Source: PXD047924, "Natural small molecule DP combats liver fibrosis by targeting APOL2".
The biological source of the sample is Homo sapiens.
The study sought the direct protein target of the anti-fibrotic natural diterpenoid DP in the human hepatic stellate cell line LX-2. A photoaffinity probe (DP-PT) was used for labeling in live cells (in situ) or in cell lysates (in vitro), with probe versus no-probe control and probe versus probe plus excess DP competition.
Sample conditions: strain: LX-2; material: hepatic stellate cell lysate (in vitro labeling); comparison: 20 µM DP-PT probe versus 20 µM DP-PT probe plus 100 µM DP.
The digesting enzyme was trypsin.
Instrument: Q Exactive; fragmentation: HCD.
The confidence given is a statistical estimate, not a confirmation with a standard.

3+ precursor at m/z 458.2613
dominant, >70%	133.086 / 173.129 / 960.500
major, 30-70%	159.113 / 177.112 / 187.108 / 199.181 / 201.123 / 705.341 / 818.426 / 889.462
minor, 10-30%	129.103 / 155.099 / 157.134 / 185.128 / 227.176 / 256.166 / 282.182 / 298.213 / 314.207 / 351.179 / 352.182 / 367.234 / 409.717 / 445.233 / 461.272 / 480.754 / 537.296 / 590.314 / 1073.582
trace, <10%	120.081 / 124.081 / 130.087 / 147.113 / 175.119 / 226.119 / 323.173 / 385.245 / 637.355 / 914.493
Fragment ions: {"129.10": "y(1)-H2O", "130.09": "y(1)-NH3", "147.11": "y(1)", "157.13": "int(LA-CO)", "159.11": "a(2)", "173.13": "int(SI-CO)", "185.13": "int(LA)", "187.11": "b(2)", "199.18": "int(IL-CO)", "201.12": "int(SI)", "227.18": "int(IL)", "256.17": "int(LAA)", "282.18": "b(3)-H2O", "298.21": "int(ILA)", "314.21": "int(SIL)", "385.25": "int(SILA)", "409.72": "y(7)²⁺", "445.23": "y(8)²⁺", "461.27": "y(4)", "480.75": "y(9)²⁺", "537.30": "y(10)²⁺", "590.31": "y(5)", "637.36": "y(12)²⁺", "705.34": "y(6)", "818.43": "y(7)", "889.46": "y(8)", "960.50": "y(9)", "1073.58": "y(10)"}
Peptide: VSILAAIDEAS(+27.99)KK
Conf.: good, 90%
Bond coverage: 10 of 12
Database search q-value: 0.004
Protein: Apolipoprotein A-I (APOA1, P15497)
Measured neutral mass: 1371.762 Da
Residues the ladder does not order: A10-K12